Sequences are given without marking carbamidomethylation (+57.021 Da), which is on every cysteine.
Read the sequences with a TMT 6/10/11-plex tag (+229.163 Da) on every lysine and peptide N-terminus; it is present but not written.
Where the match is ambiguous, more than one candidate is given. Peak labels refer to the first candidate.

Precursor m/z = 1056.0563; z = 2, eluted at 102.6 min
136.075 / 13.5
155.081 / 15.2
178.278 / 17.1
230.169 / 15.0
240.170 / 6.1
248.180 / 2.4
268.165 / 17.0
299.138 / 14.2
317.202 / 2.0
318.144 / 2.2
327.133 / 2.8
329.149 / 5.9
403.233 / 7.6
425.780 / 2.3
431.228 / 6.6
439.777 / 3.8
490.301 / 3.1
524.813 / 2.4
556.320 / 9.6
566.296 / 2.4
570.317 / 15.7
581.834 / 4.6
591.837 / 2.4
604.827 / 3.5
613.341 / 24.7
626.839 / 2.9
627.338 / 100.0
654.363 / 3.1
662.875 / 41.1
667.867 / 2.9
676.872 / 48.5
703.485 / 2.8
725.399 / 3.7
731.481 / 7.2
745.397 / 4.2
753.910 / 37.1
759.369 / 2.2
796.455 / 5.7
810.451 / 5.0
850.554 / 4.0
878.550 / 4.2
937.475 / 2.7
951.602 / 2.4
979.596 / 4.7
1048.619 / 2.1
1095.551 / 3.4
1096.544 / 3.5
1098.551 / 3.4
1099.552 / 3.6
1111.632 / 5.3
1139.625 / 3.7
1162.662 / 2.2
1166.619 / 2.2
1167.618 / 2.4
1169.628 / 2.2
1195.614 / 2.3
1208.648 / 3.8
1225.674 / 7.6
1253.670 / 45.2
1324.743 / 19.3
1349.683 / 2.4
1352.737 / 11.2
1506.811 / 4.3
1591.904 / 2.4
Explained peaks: y2 = 329.149; y6 = 759.369; b1 = 317.202; b3 = 731.481; b4 = 878.550; b5 = 979.596; b6 = 1139.625; b7 = 1253.670; b7²⁺ = 627.338; b8 = 1352.737; b8²⁺ = 676.872; b9²⁺ = 725.399; b10 = 1506.811; b10²⁺ = 753.910; b11²⁺ = 810.451; b8-H2O²⁺ = 667.867; b10-NH3²⁺ = 745.397; a3 = 703.485; a4 = 850.554; a5 = 951.602; a6 = 1111.632; a7 = 1225.674; a8 = 1324.743; int. PG = 155.081; int. PGI = 268.165; int. YY-CO = 299.138; int. YY = 327.133; int. PGIY = 431.228; immonium Y = 136.075; whole tag = 230.169
Peptide matches:
#1 SGKFTCNVPGIYYF | 99%
Theoretical neutral mass: 2110.0963 Da; Explained intensity: 67%; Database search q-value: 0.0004; Neutral mass: 2110.098 Da; Order taken from the database: G2-K3, Y13-F14

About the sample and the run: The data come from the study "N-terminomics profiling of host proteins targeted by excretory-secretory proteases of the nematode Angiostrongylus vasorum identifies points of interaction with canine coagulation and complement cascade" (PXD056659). Organisms in this study: Canis lupus familiaris and Angiostrongylus vasorum. Sample conditions: material: serum; health: healthy; tmt channels: Angiostrongylus vasorum ESP-treated and PBS control, 5 dogs each; extract: post-polymer N-terminal peptides (TAILS). Digestion: trypsin. The fragmentation method was HCD, and the measurements were made on Orbitrap Fusion Lumos.